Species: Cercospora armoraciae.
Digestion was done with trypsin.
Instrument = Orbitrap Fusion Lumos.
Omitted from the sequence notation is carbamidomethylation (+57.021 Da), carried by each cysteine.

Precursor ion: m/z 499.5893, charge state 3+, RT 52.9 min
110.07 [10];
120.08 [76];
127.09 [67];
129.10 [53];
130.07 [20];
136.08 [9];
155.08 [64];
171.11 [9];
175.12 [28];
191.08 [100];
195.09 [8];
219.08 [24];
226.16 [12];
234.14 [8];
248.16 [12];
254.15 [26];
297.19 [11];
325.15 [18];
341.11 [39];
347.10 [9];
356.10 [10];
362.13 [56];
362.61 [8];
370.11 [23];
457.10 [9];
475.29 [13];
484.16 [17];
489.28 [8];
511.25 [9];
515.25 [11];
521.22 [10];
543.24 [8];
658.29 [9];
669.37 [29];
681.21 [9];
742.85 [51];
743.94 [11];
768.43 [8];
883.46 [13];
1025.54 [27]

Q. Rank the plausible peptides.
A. M[Oxidation]APGVAADVGHINTK [very strong, 98%]

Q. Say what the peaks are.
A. 248.16 (y2+), 475.29 (y4+), 669.37 (y6+), 768.43 (y7+), 883.46 (y8+), 1025.54 (y10+), 219.08 (b2+), 129.10 (y1-H2O+), 155.08 (b2-CH4SO+), 191.08 (a2+), 254.15 (int PGV), 511.25 (int PGVAAD), 110.07 (imm. H)